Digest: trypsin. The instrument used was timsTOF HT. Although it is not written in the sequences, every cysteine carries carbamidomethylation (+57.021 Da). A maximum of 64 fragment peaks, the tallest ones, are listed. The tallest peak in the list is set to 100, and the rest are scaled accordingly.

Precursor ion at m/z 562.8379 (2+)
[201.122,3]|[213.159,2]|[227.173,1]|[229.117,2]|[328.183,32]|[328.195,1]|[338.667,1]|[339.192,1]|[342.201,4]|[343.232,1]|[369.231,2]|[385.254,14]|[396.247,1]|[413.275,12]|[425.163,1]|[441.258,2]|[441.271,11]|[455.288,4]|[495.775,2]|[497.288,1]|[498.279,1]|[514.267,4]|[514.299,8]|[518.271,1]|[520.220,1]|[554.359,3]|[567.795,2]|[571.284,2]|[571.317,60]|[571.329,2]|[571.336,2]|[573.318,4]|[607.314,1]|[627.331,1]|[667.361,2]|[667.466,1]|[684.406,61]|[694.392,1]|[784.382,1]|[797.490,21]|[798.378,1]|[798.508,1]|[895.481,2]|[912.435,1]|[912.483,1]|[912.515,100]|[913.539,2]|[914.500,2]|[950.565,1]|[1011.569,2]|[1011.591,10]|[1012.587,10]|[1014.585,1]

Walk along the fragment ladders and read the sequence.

Charge 2+ and m/z 562.8379 put the neutral mass of the precursor at 1123.661 Da.

y ions: C-terminus first, starting mass water plus a proton (19.018):
y? 385.254: +366.236 = a stretch that the mass alone does not identify
y? 514.299: +129.045 = E
y? 571.317: +57.018 = G
y? 684.406: +113.089 = L/I
y? 797.490: +113.084 = L/I
y? 912.515: +115.025 = D
y? 1011.591: +99.076 = V
From the end of the y ladder to the whole peptide (MH+): 113.08 = L/I

b ions read from the N-terminal end; the starting point is a proton (1.007):
b2 213.159: +212.152 = a gap, perhaps L/I + V
b3 328.183: +115.024 = D
b4 441.271: +113.088 = L/I
b5 554.359: +113.088 = L/I
b? 950.565: +396.206 = a stretch that the mass alone does not identify
MH+ less water exceeds the last b ion by 156.09, corresponding to R

From b 950.565, y 385.254 and the neutral mass: 210.14 = a gap, perhaps L/I + P

What the steps support is LVDLLGE<gap 210.14>R; they leave the rest open. Read L as L or I.

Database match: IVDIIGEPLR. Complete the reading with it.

Gap 210.14 -> PL (210.137)
The whole peptide comes to 1123.660 Da, against 1123.661 measured.

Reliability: 99%
Fragment annotation: {"201.122": "internal DI-CO", "213.159": "b2", "229.117": "internal DI", "328.183": "b3", "342.201": "internal DII", "385.254": "y3", "413.275": "a4", "441.271": "b4", "497.288": "y9-H2O++", "514.299": "y4", "554.359": "b5", "571.317": "y5", "684.406": "y6", "797.490": "y7", "895.481": "y8-NH3", "912.515": "y8", "950.565": "b9", "1011.591": "y9", "1012.587": "y9 isotope"}